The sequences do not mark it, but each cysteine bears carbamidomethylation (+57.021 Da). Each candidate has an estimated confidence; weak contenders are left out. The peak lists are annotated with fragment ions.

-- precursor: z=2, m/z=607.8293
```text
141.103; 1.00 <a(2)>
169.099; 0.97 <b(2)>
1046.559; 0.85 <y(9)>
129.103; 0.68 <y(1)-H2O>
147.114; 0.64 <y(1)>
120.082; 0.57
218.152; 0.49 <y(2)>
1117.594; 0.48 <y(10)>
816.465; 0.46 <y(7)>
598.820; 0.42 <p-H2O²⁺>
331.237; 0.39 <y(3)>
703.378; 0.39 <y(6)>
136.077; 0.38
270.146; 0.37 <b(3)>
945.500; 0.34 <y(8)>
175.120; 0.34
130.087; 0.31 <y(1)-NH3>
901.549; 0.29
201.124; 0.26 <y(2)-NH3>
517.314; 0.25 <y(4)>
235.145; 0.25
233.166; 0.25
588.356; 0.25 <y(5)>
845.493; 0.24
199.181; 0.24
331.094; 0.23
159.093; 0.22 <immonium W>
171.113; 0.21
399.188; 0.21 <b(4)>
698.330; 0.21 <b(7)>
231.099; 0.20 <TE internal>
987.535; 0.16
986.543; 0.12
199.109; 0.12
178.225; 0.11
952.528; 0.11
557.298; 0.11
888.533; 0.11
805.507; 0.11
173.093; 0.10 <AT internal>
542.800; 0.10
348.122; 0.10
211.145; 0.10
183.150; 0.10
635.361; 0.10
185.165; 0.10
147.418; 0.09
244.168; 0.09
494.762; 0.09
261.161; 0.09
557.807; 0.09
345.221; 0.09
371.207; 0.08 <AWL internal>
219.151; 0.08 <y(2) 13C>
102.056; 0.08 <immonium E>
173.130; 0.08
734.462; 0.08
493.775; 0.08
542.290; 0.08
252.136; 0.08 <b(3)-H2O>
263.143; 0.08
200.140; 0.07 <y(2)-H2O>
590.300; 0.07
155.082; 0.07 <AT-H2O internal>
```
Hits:
1. PATELDAWLAK 99%
Modified residues: none
Share of listed intensity explained: 64%
Bond coverage: 10 of 10
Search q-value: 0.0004
Order taken from the database: none

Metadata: The sample: run type: standard; material: synthetic tryptic peptide pool. Data were collected with HCD fragmentation on Orbitrap Fusion ETD. The sample consists of synthetic peptides.